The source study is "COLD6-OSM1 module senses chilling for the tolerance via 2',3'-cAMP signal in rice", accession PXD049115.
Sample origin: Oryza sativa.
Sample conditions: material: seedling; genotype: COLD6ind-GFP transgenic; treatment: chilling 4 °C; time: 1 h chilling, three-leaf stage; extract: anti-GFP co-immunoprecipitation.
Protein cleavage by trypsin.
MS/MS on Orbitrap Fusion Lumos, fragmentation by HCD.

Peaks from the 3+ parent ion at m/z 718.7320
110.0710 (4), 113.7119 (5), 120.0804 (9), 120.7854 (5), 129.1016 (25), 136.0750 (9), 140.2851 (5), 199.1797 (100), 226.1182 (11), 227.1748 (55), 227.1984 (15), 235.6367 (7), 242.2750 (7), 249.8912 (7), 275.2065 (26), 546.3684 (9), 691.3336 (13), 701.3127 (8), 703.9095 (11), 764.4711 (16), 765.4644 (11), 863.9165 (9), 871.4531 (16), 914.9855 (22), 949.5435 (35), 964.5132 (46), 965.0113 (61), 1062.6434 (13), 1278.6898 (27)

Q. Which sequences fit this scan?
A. {"IIVSGYDKSEIGQFAASIKK": "99%"}

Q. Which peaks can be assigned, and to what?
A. 275.2065 [y_2], 546.3684 [y_5], 764.4711 [y_7], 949.5435 [y_9], 1062.6434 [y_10], 1278.6898 [y_12], 703.9095 [y_13++], 871.4531 [y_16++], 914.9855 [y_17++], 964.5132 [y_18++], 227.1748 [b_2], 129.1016 [y_1-H2O], 199.1797 [a_2], 120.0804 [imm F], 136.0750 [imm Y], 965.0113 [y_18++ M+1]